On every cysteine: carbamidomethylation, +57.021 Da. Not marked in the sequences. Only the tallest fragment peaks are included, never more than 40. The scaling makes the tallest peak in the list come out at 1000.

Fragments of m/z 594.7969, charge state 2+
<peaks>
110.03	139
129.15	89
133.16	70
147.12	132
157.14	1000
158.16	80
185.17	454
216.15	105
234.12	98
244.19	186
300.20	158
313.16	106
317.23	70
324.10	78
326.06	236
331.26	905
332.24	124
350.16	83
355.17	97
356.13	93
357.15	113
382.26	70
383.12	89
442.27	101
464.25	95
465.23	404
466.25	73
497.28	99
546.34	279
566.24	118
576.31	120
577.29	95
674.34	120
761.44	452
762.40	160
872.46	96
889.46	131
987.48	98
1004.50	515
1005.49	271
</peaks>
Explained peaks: 147.12 is y1 +K, 234.12 is y2 +S, 331.26 is y3 +P, 546.34 is y5 +SQ, 674.34 is y6 +Q, 761.44 is y7 +S, 889.46 is y8 +Q, 1004.50 is y9 +D, 185.17 is b2 +AL, 300.20 is b3 +D, 129.15 is y1-H2O, 216.15 is y2-H2O, 313.16 is y3-H2O, 442.27 is y4-NH3, 872.46 is y8-NH3, 987.48 is y9-NH3, 497.28 is b5-H2O, 157.14 is a2, 762.40 is y7 isotope, 1005.49 is y9 isotope
Best candidate: ALDQSQSQPSK
Probability correct: 99%
Modified residues: none
Calculated mass: 1187.5782 Da
Precursor error: +0.9 ppm
Cleavages seen: 8 of 10
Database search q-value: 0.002
Taxon: Mus musculus
Precursor neutral mass: 1187.579 Da
Peptide ends: one end was not made by the enzyme
Residues whose order the peaks leave open: A1-L2, S7-Q8

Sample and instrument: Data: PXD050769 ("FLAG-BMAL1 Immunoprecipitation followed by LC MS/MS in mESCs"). Taxon: Mus musculus. Conditions of this sample: strain: embryonic stem cells; material: nuclear extract; genotype: FLAG-BMAL1 expressing; treatment: anti-FLAG immunoprecipitation; extract: anti-FLAG pull-down, on-bead tryptic digest. Enzyme used for proteolysis: trypsin. The fragmentation method was HCD, and the measurements were made on LTQ Orbitrap. MS2 resolution: low (0.5 m/z tolerance).